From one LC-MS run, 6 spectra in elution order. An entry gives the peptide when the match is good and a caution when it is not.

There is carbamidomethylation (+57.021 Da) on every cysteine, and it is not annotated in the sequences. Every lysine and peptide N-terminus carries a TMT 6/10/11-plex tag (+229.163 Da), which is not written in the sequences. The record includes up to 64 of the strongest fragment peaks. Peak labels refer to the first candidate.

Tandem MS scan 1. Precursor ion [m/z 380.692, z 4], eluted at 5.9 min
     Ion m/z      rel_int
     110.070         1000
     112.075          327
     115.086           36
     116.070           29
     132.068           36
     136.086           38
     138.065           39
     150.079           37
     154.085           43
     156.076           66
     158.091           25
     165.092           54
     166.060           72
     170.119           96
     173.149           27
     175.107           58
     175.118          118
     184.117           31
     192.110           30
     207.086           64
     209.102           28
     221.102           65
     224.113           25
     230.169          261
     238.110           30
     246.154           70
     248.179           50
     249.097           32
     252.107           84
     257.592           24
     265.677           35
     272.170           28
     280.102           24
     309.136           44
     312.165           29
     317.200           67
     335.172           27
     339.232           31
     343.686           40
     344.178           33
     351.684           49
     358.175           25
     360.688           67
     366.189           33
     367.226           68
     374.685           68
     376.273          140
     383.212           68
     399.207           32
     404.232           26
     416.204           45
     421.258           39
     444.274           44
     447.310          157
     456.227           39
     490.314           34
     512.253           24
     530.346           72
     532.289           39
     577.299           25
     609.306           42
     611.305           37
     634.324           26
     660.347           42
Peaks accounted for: nothing assigned
Putative peptide: none found

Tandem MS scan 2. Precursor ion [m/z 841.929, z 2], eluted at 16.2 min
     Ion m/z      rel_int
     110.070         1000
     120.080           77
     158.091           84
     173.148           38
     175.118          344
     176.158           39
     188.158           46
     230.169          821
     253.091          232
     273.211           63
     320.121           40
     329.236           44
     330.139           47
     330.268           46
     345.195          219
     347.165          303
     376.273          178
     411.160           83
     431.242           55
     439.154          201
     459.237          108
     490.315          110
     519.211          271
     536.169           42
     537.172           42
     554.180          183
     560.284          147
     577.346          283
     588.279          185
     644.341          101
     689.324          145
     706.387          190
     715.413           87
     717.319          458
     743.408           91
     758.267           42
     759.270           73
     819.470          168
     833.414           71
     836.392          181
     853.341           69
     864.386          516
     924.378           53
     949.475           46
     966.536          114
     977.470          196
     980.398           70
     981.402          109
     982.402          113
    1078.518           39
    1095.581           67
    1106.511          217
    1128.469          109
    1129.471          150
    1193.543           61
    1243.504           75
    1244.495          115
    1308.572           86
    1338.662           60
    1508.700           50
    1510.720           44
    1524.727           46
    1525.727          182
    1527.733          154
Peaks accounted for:
120.080,imm F
230.169,intact tag
345.195,b1
376.273,y1
431.242,a2
459.237,b2
490.315,y2
560.284,a3
577.346,y3
588.279,b3
689.324,a4
706.387,y4
717.319,b4
819.470,y5
833.414,parent-17^2+
836.392,a5
864.386,b5
949.475,a6
966.536,y6
977.470,b6
1078.518,a7
1095.581,y7
1106.511,b7
1193.543,b8
1338.662,y9
Putative peptide: DNEEFIESNK
Certainty: fair
Other possibilities: DNEEFLESNK - speculative
The sequence fits with Ile and with Leu.

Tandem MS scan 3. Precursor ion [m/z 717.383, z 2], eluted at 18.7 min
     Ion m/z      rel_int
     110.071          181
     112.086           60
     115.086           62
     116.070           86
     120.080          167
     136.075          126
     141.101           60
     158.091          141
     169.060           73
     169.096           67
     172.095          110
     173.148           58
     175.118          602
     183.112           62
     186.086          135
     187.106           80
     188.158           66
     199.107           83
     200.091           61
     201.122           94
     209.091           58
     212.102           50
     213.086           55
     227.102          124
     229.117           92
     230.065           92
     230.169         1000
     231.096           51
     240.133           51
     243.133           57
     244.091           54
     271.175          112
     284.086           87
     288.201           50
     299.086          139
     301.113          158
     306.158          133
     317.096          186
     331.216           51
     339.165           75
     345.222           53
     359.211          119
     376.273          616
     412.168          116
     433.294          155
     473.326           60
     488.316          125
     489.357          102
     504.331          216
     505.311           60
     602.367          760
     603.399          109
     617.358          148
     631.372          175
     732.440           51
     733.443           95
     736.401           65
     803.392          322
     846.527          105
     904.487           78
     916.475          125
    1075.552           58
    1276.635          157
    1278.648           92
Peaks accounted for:
112.086,imm R-17
158.091,y1-17
175.118,y1
230.169,intact tag
331.216,a1
359.211,b1
631.372,y5
803.392,b5
916.475,b6
1075.552,y9
Putative peptide: ELESDLITER
Certainty: good
Other possibilities: nothing close
Modified residues: only the fixed ones
Chemical formula: C58[13C]4H105N14[15N]O23
Matched intensity: 29%
Backbone bonds with an ion: 4 of 9
Order not fixed by the main ion series: L2-D5, I7-E9

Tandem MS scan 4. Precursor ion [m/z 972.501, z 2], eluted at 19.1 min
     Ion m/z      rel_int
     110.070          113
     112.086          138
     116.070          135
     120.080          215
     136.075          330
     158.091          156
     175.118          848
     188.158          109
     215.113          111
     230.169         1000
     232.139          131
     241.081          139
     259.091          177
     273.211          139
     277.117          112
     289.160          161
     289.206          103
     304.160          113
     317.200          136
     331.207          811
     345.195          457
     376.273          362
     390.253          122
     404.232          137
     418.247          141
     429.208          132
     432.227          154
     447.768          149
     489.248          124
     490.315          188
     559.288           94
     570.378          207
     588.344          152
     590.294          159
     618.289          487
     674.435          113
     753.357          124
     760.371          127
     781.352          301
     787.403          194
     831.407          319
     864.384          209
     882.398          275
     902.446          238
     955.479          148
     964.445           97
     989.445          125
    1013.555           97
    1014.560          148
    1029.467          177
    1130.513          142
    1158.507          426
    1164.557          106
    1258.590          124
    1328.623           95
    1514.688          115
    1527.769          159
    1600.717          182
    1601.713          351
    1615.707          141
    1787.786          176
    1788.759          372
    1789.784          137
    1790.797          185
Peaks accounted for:
112.086,imm R-17
158.091,y1-17
175.118,y1
230.169,intact tag
289.206,a1
304.160,y2
317.200,b1
390.253,a2
418.247,b2
1013.555,y9
Putative peptide: STPTAEDVTAPLVEER
Certainty: good
Other possibilities: nothing close
Modified residues: only the fixed ones
Chemical formula: C80[13C]4H139N20[15N]O31
Matched intensity: 21%
Backbone bonds with an ion: 5 of 15
Order not fixed by the main ion series: P3-D7, V8-E14

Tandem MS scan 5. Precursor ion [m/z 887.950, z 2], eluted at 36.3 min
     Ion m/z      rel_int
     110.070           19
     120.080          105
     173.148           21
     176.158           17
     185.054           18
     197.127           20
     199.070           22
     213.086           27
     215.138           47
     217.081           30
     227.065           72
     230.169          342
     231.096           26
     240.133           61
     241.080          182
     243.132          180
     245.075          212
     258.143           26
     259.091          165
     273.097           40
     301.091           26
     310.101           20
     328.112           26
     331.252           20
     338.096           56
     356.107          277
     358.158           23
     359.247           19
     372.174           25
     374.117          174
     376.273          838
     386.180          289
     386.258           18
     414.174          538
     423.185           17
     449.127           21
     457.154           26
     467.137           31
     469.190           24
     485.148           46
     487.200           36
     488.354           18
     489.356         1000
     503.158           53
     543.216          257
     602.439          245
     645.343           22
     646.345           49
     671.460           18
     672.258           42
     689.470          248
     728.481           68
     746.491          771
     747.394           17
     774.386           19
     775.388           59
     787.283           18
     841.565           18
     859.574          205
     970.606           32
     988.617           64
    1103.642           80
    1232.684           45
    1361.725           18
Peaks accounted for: nothing assigned
Putative peptide: unknown

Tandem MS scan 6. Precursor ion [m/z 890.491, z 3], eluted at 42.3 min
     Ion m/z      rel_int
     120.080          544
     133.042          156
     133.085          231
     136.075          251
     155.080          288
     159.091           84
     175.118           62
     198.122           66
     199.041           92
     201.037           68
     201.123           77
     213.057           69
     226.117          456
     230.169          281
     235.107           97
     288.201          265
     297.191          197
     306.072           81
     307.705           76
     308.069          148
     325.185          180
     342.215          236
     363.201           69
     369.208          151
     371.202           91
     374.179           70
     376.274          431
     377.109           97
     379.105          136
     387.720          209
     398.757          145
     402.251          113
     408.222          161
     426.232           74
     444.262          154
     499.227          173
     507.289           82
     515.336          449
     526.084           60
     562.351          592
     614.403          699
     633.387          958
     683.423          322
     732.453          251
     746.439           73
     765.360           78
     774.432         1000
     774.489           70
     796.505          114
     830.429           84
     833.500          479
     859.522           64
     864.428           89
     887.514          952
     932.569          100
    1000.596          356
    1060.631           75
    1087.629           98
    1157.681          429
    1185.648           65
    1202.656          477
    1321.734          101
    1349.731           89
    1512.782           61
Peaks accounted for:
120.080,imm F
133.042,imm C(cam)
136.075,imm Y
155.080,internal PG
159.091,imm W
201.123,internal IS
226.117,internal PGA
230.169,intact tag
325.185,internal PGAV
376.274,y1
402.251,b2
426.232,internal PGAVT
515.336,b3
562.351,y2
614.403,b4
633.387,y3
732.453,y4
746.439,a5
774.432,b5
833.500,y5
859.522,a6
887.514,b6
932.569,y6
1000.596,b7
1060.631,y8
1087.629,b8
1157.681,y9
1202.656,b9
1321.734,a10
1349.731,b10
1512.782,b11
Putative peptide: ATLVCLISDFYPGAVTVAWK
Certainty: firm
Other possibilities: nothing close
Modified residues: only the fixed ones
Chemical formula: C120[13C]8H199N25[15N]2O32S
Matched intensity: 71%
Backbone bonds with an ion: 17 of 19
Order not fixed by the main ion series: A1-T2, G13-A14

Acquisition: They suggest casein labelled with tandem mass tags (TMT) and measured in four runs, possibly as a method or standard test. For digestion, trypsin was used. Note that fragmentation was by HCD.